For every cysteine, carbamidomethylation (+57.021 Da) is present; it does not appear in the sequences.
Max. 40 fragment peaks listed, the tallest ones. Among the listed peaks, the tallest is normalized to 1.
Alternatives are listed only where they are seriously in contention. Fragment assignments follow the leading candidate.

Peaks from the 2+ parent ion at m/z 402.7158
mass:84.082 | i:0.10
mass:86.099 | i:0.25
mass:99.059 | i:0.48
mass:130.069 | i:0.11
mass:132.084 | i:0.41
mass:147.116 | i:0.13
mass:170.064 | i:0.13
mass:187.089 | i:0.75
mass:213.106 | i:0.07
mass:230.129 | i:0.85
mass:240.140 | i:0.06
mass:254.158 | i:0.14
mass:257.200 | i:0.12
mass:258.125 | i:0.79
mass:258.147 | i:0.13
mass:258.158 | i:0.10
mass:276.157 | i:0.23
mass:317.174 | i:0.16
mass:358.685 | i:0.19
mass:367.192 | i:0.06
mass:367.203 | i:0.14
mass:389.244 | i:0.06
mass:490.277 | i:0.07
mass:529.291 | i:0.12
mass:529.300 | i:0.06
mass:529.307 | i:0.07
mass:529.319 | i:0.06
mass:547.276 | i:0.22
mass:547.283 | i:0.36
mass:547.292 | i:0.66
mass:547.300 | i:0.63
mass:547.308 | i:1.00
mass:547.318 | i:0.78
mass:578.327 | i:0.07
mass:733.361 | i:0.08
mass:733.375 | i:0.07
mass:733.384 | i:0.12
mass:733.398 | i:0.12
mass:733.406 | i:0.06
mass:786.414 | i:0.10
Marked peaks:
84.082 imm K-NH3
86.099 imm L/I
147.116 y1
230.129 a2
258.125 b2
258.147 y2-H2O
276.157 y2
358.685 y6-NH3 2+
367.203 y6 2+
389.244 y3
529.300 y5-H2O
547.308 y5
733.384 y6
Rank 1: AWGTIEK
Conf.: fairly high
Modifications: none
Theoretical neutral mass: 803.4178 Da
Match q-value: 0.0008
Precursor neutral mass: 803.417 Da

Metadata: The sample material stems from Streptomyces globisporus. The sample: material: mycelium; setting: rhizosphere isolate of wild medicinal plants; medium: ISP-4 broth; time: 3 days growth; extract: intracellular proteins, tryptic digest. Proteolysis: trypsin. These spectra were measured on TripleTOF 5600.